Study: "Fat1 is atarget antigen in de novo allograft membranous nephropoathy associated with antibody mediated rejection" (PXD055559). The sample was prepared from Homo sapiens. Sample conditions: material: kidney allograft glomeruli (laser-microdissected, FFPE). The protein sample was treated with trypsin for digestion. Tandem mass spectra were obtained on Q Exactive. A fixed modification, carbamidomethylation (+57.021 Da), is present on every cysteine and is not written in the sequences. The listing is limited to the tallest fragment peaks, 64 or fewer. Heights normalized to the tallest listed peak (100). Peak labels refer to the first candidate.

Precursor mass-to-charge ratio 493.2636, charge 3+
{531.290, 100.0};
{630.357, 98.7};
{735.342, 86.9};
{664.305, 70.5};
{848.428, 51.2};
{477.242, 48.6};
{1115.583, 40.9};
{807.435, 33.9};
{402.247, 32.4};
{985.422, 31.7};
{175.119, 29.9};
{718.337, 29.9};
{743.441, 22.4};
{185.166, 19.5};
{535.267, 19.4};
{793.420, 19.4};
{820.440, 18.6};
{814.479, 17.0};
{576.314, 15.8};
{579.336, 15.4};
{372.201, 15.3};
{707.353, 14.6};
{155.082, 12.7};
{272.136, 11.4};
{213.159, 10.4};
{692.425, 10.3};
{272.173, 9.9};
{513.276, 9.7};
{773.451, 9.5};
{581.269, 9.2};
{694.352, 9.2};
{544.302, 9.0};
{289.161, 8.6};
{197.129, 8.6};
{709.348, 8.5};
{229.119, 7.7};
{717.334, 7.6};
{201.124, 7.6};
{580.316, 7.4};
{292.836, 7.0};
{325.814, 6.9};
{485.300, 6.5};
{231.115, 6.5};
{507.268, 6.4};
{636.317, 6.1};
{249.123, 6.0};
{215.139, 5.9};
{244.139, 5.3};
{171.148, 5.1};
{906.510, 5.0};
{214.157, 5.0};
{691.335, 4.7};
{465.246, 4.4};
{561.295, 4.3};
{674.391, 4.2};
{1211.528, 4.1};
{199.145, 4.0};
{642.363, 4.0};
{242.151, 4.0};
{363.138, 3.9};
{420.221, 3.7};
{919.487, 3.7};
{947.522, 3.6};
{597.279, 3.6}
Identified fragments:
y(1) +R 175.119
y(2) +N 289.161
y(3) +I 402.247
y(4) +E 531.290
y(5) +V 630.357
y(6) +L 743.441
y(7) +A 814.479
b(2) +RS 244.139
b(3) +Q 372.201
b(4) +Y 535.267
b(5) +E 664.305
b(6) +A 735.342
b(7) +L 848.428
y(2)-NH3 272.136
y(4)-H2O 513.276
b(6)-H2O 717.334
b(8)-H2O++ 465.246
a(4) 507.268
a(6) 707.353
internal LV-CO 185.166
internal VE-CO 201.124
internal LV 213.159
internal VE 229.119
Candidate: RSQYEALVEINR
P(correct): 99%
Other contenders: none
Chemical formula: C63H104N20O21; Calculated monoisotopic mass: 1476.7685 Da; Precursor error: +0.3 ppm; Explained intensity: 59%; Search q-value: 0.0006; From protein: Keratin, type I cuticular Ha4 (KRT34, O76011); Precursor neutral mass: 1476.769 Da; Order taken from the database: R1-S2